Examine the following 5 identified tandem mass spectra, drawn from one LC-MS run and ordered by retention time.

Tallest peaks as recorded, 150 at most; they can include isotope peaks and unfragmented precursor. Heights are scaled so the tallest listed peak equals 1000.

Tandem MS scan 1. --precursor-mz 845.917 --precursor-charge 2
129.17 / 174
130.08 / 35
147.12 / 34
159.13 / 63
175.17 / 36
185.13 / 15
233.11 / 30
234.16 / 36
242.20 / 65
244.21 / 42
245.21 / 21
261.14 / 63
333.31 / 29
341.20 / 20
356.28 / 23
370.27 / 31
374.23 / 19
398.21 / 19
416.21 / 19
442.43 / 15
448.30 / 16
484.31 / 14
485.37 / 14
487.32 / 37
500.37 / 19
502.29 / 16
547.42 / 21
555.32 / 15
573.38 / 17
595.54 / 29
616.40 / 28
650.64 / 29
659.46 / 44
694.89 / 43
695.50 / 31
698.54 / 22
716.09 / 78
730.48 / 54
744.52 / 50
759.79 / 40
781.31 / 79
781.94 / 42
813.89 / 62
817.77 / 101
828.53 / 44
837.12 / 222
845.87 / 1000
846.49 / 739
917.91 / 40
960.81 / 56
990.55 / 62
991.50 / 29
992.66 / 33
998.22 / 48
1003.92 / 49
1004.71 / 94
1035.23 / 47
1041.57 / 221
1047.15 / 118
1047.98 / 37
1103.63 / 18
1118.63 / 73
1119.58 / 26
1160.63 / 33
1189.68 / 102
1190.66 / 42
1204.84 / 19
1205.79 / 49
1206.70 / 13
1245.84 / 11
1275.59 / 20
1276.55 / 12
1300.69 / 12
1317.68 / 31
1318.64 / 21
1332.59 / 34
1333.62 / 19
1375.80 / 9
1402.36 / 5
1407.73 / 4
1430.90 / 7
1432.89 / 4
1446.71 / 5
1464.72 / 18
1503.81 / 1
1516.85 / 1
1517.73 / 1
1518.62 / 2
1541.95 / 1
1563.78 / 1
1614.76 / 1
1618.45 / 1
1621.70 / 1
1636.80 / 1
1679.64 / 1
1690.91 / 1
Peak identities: y1 = 175.17 | y3 = 416.21 | y4 = 487.32 | y5 = 616.40 | y6 = 744.52 | y8 = 990.55 | y9 = 1118.63 | y10 = 1189.68 | y10++ = 595.54 | y11 = 1317.68 | y11++ = 659.46 | y12 = 1430.90 | y12++ = 716.09 | y13++ = 781.31 | b2 = 261.14 | b3 = 374.23 | b4 = 502.29 | b5 = 573.38 | b11 = 1275.59 | b13 = 1516.85 | y11-NH3 = 1300.69 | b3-H2O = 356.28 | b4-H2O = 484.31 | b5-H2O = 555.32 | a2 = 233.11 | a12 = 1375.80 | parent-H2O++ = 837.12 | y8 13C = 991.50 | y9 13C = 1119.58 | y10 13C = 1190.66 | b11 13C = 1276.55 | y11 13C = 1318.64 | b13 13C = 1517.73
Proposed peptide: EMLQAQMDKEAQIR (firm)
Cleavages seen: 11 of 13
Source protein: Stalled ribosome sensor GCN1 (Gcn1, E9PVA8)

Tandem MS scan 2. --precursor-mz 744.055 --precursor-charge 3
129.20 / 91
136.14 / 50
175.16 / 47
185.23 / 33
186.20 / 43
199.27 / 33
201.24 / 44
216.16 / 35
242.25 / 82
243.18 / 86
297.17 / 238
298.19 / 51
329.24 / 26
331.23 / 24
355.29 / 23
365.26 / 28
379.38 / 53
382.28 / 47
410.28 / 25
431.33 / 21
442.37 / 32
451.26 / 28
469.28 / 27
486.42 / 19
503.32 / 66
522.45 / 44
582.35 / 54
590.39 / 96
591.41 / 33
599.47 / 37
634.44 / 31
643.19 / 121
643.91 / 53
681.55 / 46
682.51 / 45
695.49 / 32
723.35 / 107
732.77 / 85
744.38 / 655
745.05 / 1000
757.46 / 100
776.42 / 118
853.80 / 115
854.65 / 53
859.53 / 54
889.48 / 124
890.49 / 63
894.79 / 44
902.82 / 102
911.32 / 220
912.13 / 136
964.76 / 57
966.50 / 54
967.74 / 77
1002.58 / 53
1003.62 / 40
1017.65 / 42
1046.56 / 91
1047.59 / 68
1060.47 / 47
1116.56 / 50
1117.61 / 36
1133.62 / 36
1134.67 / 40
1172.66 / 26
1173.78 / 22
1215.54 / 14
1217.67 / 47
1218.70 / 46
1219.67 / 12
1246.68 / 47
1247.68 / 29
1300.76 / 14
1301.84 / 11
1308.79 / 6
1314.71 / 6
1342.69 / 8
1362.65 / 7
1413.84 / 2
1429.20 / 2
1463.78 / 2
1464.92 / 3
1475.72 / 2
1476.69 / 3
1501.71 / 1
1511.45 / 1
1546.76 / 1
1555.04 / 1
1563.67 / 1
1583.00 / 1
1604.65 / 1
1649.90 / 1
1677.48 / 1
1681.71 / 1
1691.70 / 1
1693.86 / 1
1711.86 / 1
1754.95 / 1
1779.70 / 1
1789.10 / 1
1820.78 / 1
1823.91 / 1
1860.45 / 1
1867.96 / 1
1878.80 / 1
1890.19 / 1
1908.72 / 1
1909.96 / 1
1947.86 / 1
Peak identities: y3 = 431.33 | y3++ = 216.16 | y7 = 859.53 | y10 = 1172.66 | y11 = 1300.76 | y12 = 1463.78 | y12++ = 732.77 | y14++ = 853.80 | y15++ = 911.32 | y16++ = 967.74 | y18++ = 1060.47 | b3 = 297.17 | b4 = 410.28 | b17++ = 964.76 | b18+++ = 695.49 | y1-H2O = 129.20 | y5-H2O = 599.47 | a4 = 382.28 | imm. Y = 136.14 | y10 13C = 1173.78 | y11 13C = 1301.84
Proposed peptide: (-17.03)-QGQIDNQYQSLLELGEKRK (firm)
Cleavages seen: 11 of 18
Source protein: Isoform 2 of Spectrin alpha chain, non-erythrocytic 1 (Sptan1, P16546-2)

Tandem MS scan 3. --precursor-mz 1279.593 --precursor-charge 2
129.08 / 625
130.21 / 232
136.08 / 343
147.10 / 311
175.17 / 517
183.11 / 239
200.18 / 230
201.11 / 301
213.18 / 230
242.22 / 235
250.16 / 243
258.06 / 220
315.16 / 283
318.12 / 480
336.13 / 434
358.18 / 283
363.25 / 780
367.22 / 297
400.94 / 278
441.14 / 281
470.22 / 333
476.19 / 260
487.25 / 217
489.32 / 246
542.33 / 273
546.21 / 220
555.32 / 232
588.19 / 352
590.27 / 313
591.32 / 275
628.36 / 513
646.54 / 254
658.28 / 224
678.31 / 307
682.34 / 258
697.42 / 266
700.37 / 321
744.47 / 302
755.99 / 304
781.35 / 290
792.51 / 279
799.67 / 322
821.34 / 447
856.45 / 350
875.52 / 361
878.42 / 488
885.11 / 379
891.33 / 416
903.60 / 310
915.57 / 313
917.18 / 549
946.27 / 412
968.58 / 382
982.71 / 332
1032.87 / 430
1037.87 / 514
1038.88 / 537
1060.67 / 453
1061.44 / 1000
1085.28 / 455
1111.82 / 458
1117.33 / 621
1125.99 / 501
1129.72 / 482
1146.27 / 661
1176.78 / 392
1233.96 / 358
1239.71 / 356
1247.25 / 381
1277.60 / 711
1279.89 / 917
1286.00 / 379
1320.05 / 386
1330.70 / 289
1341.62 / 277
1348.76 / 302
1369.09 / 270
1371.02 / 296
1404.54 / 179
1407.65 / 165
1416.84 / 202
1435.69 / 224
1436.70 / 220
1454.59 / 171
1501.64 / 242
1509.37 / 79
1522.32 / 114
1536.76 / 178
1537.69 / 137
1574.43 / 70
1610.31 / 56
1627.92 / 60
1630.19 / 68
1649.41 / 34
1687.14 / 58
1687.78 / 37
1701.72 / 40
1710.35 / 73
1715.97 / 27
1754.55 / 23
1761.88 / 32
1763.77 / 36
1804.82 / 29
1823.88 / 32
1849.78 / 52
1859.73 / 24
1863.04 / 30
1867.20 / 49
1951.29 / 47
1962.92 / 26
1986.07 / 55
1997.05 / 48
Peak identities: y1 = 147.10 | y2 = 250.16 | y3 = 363.25 | y4 = 476.19 | y5 = 590.27 | y8 = 946.27 | y12 = 1348.76 | y13 = 1435.69 | y14 = 1536.76 | b3 = 336.13 | y1-H2O = 129.08 | y12-H2O = 1330.70 | y16-NH3 = 1761.88 | b3-H2O = 318.12 | b5-H2O = 546.21 | b8-H2O = 891.33 | y13 13C = 1436.70 | y14 13C = 1537.69
Proposed peptide: STFVEESELTSADESENLNILCK (good)
Cleavages seen: 10 of 22
Source protein: NEDD4-binding protein 2-like 2 (N4bp2, F8VQG7)

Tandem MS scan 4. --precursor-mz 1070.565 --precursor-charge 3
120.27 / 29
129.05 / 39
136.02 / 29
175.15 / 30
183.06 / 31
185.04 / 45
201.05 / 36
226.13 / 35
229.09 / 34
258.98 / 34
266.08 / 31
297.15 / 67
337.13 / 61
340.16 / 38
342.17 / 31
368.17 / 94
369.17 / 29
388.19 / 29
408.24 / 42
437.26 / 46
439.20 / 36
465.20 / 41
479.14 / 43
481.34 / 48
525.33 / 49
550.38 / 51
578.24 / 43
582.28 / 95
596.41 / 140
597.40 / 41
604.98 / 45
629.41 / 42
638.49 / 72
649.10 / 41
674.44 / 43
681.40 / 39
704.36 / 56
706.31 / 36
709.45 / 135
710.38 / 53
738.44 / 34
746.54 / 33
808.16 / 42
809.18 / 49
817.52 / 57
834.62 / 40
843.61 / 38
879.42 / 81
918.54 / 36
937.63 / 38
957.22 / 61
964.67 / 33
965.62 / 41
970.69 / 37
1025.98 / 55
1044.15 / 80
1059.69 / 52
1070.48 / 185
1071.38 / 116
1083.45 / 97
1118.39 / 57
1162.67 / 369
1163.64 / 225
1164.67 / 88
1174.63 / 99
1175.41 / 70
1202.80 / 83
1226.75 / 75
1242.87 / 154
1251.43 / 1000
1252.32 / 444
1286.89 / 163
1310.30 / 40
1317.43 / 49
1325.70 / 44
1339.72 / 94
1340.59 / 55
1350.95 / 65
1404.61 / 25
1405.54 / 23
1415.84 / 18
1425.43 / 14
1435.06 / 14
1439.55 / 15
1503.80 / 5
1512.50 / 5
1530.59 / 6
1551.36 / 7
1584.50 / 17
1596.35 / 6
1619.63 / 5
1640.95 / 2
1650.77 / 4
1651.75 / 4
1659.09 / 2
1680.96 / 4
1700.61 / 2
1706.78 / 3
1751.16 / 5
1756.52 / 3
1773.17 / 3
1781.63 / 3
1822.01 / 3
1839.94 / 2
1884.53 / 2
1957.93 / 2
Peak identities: y7 = 817.52 | y8 = 964.67 | y10 = 1162.67 | y10++ = 582.28 | y13++ = 738.44 | y20++ = 1083.45 | y23++ = 1202.80 | y24++ = 1251.43 | y25++ = 1286.89 | y27++ = 1350.95 | b2 = 229.09 | b3 = 342.17 | b4 = 439.20 | b8 = 709.45 | a8 = 681.40 | imm. F = 120.27 | b8 13C = 710.38 | y10 13C = 1163.64
Proposed peptide: IDLPAGAAPPAAPDAGSDFTVIPTFVTENKVK (good)
Cleavages seen: 12 of 31
Source protein: Centriolar coiled-coil protein of 110 kDa (Ccp110, Q7TSH4)

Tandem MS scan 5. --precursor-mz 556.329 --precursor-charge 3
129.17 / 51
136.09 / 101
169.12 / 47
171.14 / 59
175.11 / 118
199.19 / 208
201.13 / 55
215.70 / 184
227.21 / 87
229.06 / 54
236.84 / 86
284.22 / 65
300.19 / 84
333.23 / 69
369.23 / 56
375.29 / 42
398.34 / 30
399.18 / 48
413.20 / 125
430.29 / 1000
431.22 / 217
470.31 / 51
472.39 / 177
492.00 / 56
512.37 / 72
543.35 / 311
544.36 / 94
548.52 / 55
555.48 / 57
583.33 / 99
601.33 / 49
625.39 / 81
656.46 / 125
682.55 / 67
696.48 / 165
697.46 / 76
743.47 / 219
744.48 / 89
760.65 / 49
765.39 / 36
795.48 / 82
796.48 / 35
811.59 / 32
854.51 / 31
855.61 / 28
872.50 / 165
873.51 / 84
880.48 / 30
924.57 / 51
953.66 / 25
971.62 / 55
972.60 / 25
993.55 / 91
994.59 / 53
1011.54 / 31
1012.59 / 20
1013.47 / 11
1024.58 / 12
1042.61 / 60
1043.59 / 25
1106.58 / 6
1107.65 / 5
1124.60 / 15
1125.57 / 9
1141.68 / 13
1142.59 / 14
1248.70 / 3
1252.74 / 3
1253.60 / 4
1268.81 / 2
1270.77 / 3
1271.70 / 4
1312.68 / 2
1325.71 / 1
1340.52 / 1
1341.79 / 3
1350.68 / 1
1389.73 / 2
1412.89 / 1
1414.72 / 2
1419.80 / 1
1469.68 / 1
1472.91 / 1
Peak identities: y1 = 175.11 | y3 = 333.23 | y4 = 430.29 | y4++ = 215.70 | y5 = 543.35 | y6 = 656.46 | y7 = 743.47 | y8 = 872.50 | y9 = 971.62 | y10 = 1042.61 | y11 = 1141.68 | y12 = 1270.77 | b2 = 227.21 | b3 = 284.22 | b6 = 625.39 | b7 = 696.48 | b8 = 795.48 | b8++ = 398.34 | b9 = 924.57 | b10 = 1011.54 | y2-NH3 = 229.06 | y4-NH3 = 413.20 | y8-H2O = 854.51 | y9-H2O = 953.66 | b10-H2O = 993.55 | a2 = 199.19 | y4 13C = 431.22 | y5 13C = 544.36 | b7 13C = 697.46 | y7 13C = 744.48 | b8 13C = 796.48 | y8 13C = 873.51 | y9 13C = 972.60 | b10-H2O 13C = 994.59 | b10 13C = 1012.59 | y10 13C = 1043.59
Proposed peptide: ILGIEVAVESLLPSAR (firm)
Cleavages seen: 13 of 15
Source protein: Junctional cadherin 5-associated protein (Jcad, Q5DTX6)

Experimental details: The sample is from Mus musculus. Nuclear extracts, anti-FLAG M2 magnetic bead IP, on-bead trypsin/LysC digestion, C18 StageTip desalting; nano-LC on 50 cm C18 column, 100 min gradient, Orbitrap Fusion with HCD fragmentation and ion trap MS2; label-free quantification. Sample conditions: strain: TX1072 female embryonic stem cell line or derived clone; material: embryonic stem cell nuclear extract; extract: anti-FLAG immunoprecipitation, on-bead digest. The sample was digested using trypsin. Fragmentation was carried out by HCD, with Orbitrap Fusion as the instrument. Fragment tolerance: 0.5 m/z.